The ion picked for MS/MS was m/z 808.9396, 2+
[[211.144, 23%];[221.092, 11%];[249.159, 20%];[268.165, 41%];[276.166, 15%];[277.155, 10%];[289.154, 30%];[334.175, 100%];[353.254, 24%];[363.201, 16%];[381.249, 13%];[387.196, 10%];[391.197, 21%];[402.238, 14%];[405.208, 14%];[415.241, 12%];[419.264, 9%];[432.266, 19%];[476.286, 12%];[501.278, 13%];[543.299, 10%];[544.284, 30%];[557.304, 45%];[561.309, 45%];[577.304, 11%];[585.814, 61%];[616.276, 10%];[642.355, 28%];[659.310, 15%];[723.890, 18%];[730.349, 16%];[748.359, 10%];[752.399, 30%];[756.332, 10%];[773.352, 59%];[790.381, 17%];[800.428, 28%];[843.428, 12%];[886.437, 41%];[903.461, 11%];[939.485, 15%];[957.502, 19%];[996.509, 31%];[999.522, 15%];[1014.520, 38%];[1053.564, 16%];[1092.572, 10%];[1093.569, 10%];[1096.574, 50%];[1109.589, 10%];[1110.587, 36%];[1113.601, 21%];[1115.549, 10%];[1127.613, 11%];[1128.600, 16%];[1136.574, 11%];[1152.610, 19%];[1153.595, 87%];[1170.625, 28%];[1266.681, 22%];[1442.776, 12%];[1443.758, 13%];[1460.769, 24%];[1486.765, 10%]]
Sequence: IGYLGPLINDETRR - firm
Modifications: none; Theoretical neutral mass: 1615.8682 Da; Precursor error: -2.2 ppm; Neutral mass: 1615.865 Da; Stretches of unproven order: P6-L7, N9-D10, T12-R13
Marked peaks: 432.266 -> y3+ | 561.309 -> y4+ | 790.381 -> y6+ | 903.461 -> y7+ | 1113.601 -> y9+ | 557.304 -> y9++ | 1170.625 -> y10+ | 585.814 -> y10++ | 642.355 -> y11++ | 723.890 -> y12++ | 752.399 -> y13++ | 334.175 -> b3+ | 1442.776 -> b13+ | 415.241 -> y3-NH3+ | 543.299 -> y4-H2O+ | 544.284 -> y4-NH3+ | 659.310 -> y5-NH3+ | 773.352 -> y6-NH3+ | 886.437 -> y7-NH3+ | 999.522 -> y8-NH3+ | 1096.574 -> y9-NH3+ | 1152.610 -> y10-H2O+ | 1153.595 -> y10-NH3+ | 577.304 -> y10-NH3++ | 1266.681 -> y11-NH3+ | 1486.765 -> y13-NH3+ | 800.428 -> p-NH3++ | 211.144 -> int(PL) | 221.092 -> int(GY) | 249.159 -> int(YL-CO) | 268.165 -> int(LGP) | 277.155 -> int(YL) | 381.249 -> int(LGPL) | 387.196 -> int(ETR) | 391.197 -> int(GYLG)

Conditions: Experimental condition: organism: enrichment culture dominated by Candidatus Alkanivorans nitratireducens; material: enrichment culture cells; treatment: butane and nitrate; time: Phase 2 (nitrite reduction after nitrate depletion); setting: anaerobic bioreactor. Digestion enzyme: trypsin. Mass spectrometer Q Exactive, fragmentation HCD.